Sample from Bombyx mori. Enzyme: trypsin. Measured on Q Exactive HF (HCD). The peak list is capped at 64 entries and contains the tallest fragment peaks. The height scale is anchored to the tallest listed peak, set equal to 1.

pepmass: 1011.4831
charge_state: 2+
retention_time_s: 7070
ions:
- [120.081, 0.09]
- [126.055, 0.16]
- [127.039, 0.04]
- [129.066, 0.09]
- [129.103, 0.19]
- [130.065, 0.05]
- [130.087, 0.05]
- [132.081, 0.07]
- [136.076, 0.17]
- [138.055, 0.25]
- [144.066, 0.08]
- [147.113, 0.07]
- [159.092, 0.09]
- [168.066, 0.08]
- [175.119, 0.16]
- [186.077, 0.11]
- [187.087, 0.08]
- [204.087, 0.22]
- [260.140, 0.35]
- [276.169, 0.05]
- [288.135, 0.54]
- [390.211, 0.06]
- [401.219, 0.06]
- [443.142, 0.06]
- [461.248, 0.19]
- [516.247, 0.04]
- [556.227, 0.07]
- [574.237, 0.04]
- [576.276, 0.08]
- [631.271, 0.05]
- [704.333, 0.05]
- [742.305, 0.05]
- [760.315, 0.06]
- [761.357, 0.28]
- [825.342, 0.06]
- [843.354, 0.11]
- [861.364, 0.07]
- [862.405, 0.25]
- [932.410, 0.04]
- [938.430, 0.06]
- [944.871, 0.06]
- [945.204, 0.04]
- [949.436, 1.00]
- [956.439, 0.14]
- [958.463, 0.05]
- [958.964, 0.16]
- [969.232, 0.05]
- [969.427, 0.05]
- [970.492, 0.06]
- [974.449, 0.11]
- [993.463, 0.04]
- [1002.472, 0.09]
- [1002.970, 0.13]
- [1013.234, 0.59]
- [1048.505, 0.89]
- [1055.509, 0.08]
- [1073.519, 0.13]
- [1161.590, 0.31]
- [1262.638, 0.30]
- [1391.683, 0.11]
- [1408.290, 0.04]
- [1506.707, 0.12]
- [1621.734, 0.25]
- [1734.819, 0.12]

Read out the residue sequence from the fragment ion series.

For the precursor at m/z 1011.4831 in charge state 2+, the neutral mass is 2020.952 Da.

Stepping through the y ions from the C-terminus, beginning from water plus a proton (19.018):
y1 175.119: +156.101 = R
y2 276.169: +101.050 = T
y3 390.211: +114.042 = N
y4 461.248: +71.037 = A
y5 576.276: +115.028 = D
y6 704.333: +128.057 = Q
y7 761.357: +57.024 = G
y8 862.405: +101.048 = T
y9 949.436: +87.031 = S
y10 1048.505: +99.069 = V
y11 1161.590: +113.085 = L/I
y12 1262.638: +101.048 = T
y13 1391.683: +129.045 = E
y14 1506.707: +115.024 = D
y15 1621.734: +115.027 = D
y16 1734.819: +113.085 = L/I
Last y -> MH+ (whole peptide): 287.14 = possibly M + R, or T + W

b series read N-terminus first; origin at a proton (1.007):
b2 288.135: +287.128 = possibly M + R, or T + W
b3 401.219: +113.084 = L/I
b4 516.247: +115.028 = D
b5 631.271: +115.024 = D
b6 760.315: +129.044 = E
b7 861.364: +101.049 = T
b8 974.449: +113.085 = L/I
b9 1073.519: +99.070 = V

Partial sequence: {287.128}LDDETLVSTGQDANTR. L = Leu or Ile.

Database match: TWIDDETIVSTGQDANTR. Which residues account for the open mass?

287.128 = TW (calculated 287.127)
Peptide mass: 2020.934 Da (calculated).

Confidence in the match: very strong, 99%
Fragment assignments: 949.436 (y9) | 1048.505 (y10) | 288.135 (b2) | 260.140 (a2) | 1161.590 (y11) | 1262.638 (y12) | 761.357 (y7) | 862.405 (y8) | 1621.734 (y15) | 461.248 (y4) | 175.119 (y1) | 956.439 (b8-H2O) | 1073.519 (b9) | 1002.970 (prec-NH3++) | 1734.819 (y16) | 1506.707 (y14) | 843.354 (b7-H2O) | 974.449 (b8) | 1391.683 (y13) | 159.092 (immonium W) | 1002.472 (prec-H2O++) | 576.276 (y5) | 1055.509 (b9-H2O) | 861.364 (b7) | 760.315 (b6) | 401.219 (b3) | 390.211 (y3) | 742.305 (b6-H2O) | 276.169 (y2) | 704.333 (y6) | 631.271 (b5) | 932.410 (y9-NH3) | 516.247 (b4)